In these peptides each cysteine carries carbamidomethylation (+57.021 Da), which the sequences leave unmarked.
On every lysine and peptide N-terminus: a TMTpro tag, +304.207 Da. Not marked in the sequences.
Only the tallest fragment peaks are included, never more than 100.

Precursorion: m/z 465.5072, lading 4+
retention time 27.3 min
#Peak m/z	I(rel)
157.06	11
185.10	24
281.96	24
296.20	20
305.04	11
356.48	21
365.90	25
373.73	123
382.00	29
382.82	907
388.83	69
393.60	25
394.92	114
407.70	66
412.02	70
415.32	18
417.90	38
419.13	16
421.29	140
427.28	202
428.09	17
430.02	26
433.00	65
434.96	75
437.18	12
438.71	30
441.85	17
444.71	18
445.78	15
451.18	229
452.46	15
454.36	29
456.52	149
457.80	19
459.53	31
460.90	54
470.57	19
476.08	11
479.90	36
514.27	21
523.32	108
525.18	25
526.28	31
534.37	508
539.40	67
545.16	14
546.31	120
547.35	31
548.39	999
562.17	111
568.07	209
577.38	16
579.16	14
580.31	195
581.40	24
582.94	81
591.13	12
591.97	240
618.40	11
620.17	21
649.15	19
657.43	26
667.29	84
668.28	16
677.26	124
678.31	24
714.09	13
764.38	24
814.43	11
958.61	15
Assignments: 580.31 [y2 +EK], 667.29 [y3 +S], 764.38 [y4 +P], 382.82 [y4^2], 523.32 [y7^2 +SGH], 591.97 [y8^2 +H], 394.92 [y8^3], 657.43 [y9^2 +M], 546.31 [b2 +QL], 677.26 [b3 +M], 407.70 [b4^2 +H], 548.39 [b7^2 +SGH], 427.28 [b9^3 +PS], 562.17 [y2-H2O], 514.27 [y7-H2O^2], 582.94 [y8-H2O^2], 547.35 [b2 13C], 581.40 [y2 13C], 668.28 [y3 13C], 678.31 [b3 13C]
Suggested sequence: QLMHSGHPSEK (confidence 99%)
Modified residues: only the fixed ones
Monoisotopic mass: 1858.0016 Da
Error: -1.0 ppm
Explained intensity: 58%
Precursor neutral mass: 1858.000 Da

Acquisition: Origin (species): Homo sapiens. Proteolysis: trypsin. Note that the data were acquired on Orbitrap Fusion Lumos with CID fragmentation. Low-resolution MS/MS; allow 0.5 m/z on fragment masses.